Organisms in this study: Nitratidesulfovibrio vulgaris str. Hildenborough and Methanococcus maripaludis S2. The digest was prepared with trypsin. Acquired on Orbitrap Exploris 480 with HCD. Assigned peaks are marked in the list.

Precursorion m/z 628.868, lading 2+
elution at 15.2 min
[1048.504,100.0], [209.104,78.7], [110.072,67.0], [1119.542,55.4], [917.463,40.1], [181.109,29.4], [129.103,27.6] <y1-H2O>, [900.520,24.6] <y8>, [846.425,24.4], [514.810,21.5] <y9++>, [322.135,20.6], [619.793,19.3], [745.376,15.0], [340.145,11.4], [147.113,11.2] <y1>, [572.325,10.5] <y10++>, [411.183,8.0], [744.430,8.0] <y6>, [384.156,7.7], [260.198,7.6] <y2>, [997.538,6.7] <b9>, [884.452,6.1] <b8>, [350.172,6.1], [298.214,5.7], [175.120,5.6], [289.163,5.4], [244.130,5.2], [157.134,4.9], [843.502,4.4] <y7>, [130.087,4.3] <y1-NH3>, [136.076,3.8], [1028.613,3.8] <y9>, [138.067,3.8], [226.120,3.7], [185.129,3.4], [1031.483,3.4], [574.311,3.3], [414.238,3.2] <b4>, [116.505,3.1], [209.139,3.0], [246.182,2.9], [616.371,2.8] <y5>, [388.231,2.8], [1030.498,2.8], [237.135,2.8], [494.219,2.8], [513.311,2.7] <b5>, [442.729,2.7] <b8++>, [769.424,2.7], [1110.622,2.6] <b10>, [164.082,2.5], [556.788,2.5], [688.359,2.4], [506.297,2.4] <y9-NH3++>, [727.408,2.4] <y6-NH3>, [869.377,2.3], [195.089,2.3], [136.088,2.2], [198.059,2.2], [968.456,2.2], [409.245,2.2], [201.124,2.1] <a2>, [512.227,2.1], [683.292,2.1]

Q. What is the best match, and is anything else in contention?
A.
- LDKGVQNEIIK: very strong
Likely co-fragmented peptide: HAMATGNWVGGR, 2+, precursor 628.80. Ions: y1 175.120, b2 209.104, y3 289.163, b3 340.145, y4 388.231, b4 411.183, y5 574.311, b7 683.292, y6 688.359, y7 745.376, y8 846.425, b8 869.377, y9 917.463, y10 1048.504, y11 1119.542